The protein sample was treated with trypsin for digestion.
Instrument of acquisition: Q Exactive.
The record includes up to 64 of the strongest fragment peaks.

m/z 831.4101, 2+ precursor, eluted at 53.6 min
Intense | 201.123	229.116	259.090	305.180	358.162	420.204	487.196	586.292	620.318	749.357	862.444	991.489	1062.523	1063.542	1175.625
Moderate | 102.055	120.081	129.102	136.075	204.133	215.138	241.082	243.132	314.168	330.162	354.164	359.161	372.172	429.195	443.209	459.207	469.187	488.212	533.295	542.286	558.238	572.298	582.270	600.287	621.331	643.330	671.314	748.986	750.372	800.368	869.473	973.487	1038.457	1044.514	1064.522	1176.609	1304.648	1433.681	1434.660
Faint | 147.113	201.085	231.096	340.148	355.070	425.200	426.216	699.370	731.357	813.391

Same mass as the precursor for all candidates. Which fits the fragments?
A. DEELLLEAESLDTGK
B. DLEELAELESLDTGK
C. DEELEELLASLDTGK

Select B (DLEELAELESLDTGK). Count of matched b and y ions: 11 for A, 19 for B and 8 for C.

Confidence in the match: very high
What each peak is: y1 147.113, y2 204.133, y3 305.180, y4 420.204, y5 533.295, y6 620.318, y7 749.357, y8 862.444, y9 991.489, y10 1062.523, y11 1175.625, y12 1304.648, y13 1433.681, b2 229.116, b3 358.162, b4 487.196, b5 600.287, b6 671.314, b7 800.368, y1-H2O 129.102, y7-H2O 731.357, y9-H2O 973.487, y10-H2O 1044.514, b3-H2O 340.148, b4-H2O 469.187, b5-H2O 582.270, a2 201.123, a3 330.162, a4 459.207, internal-AE 201.085, internal-LE-CO 215.138, internal-EE-CO 231.096, internal-EE-H2O 241.082, internal-LE 243.132, internal-EE 259.090, internal-ELA 314.168, internal-LEE-H2O 354.164, internal-LEE 372.172, internal-EELA 443.209, imm. E 102.055